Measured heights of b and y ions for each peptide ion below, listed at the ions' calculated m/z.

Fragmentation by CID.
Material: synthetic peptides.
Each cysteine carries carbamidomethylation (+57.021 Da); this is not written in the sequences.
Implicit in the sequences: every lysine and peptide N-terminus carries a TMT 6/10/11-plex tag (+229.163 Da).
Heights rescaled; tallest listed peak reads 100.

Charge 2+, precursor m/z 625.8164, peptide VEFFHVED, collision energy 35
m/z:362.16 abundance:2.0 id:y3
m/z:445.24 abundance:100.0 id:b5++
m/z:458.28 abundance:3.0 id:b2
m/z:494.78 abundance:30.0 id:b6++
m/z:499.21 abundance:5.0 id:y4
m/z:559.30 abundance:72.0 id:b7++
m/z:605.35 abundance:4.0 id:b3
m/z:752.42 abundance:36.0 id:b4
m/z:793.35 abundance:1.0 id:y6
m/z:889.48 abundance:15.0 id:b5
m/z:988.55 abundance:3.0 id:b6

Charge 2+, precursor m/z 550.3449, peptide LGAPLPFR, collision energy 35
m/z:175.12 abundance:16.0 id:y1
m/z:315.19 abundance:16.0 id:y5++
m/z:322.19 abundance:1.0 id:y2
m/z:343.25 abundance:24.0 id:b1
m/z:400.28 abundance:15.0 id:b2
m/z:419.24 abundance:12.0 id:y3
m/z:471.31 abundance:50.0 id:b3
m/z:532.32 abundance:2.0 id:y4
m/z:568.37 abundance:6.0 id:b4
m/z:629.38 abundance:39.0 id:y5
m/z:681.45 abundance:100.0 id:b5
m/z:700.41 abundance:8.0 id:y6
m/z:757.44 abundance:60.0 id:y7
m/z:925.57 abundance:29.0 id:b7

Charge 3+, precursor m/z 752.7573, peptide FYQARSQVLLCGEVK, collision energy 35
m/z:376.28 abundance:45.5 id:y1
m/z:377.24 abundance:18.2 id:b1
m/z:448.25 abundance:9.1 id:b5++
m/z:475.34 abundance:40.9 id:y2
m/z:491.77 abundance:4.5 id:b6++
m/z:540.30 abundance:9.1 id:b2
m/z:555.80 abundance:13.6 id:b7++
m/z:604.39 abundance:18.2 id:y3
m/z:605.33 abundance:40.9 id:b8++
m/z:661.41 abundance:100.0 id:y4
m/z:668.36 abundance:9.1 id:b3
m/z:681.39 abundance:13.6 id:y10++
m/z:718.42 abundance:81.8 id:b10++
m/z:739.40 abundance:9.1 id:b4
m/z:794.96 abundance:9.1 id:y12++
m/z:798.43 abundance:27.3 id:b11++
m/z:821.44 abundance:54.5 id:y5
m/z:826.94 abundance:18.2 id:b12++
m/z:858.99 abundance:9.1 id:y13++
m/z:891.46 abundance:68.2 id:b13++
m/z:934.52 abundance:31.8 id:y6
m/z:941.00 abundance:63.6 id:b14++
m/z:1047.61 abundance:13.6 id:y7
m/z:1146.68 abundance:4.5 id:y8
m/z:1209.66 abundance:4.5 id:b8
m/z:1274.73 abundance:4.5 id:y9
m/z:1322.74 abundance:9.1 id:b9
m/z:1435.83 abundance:9.1 id:b10

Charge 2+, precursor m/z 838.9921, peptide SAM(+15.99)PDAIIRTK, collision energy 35
m/z:747.35 abundance:60.0 id:b5
m/z:930.63 abundance:100.0 id:y6
m/z:931.48 abundance:40.0 id:b7
m/z:1142.71 abundance:40.0 id:y8

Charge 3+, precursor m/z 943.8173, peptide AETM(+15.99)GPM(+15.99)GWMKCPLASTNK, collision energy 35
m/z:376.28 abundance:40.0 id:y1
m/z:430.25 abundance:20.0 id:b2
m/z:678.40 abundance:40.0 id:y4
m/z:749.44 abundance:40.0 id:y5
m/z:855.92 abundance:20.0 id:b11++
m/z:897.49 abundance:20.0 id:y11++
m/z:926.00 abundance:100.0 id:y12++
m/z:959.57 abundance:60.0 id:y7
m/z:999.52 abundance:40.0 id:y13++
m/z:1041.01 abundance:20.0 id:b14++
m/z:1076.56 abundance:40.0 id:y15++
m/z:1119.60 abundance:20.0 id:y8
m/z:1200.60 abundance:20.0 id:y17++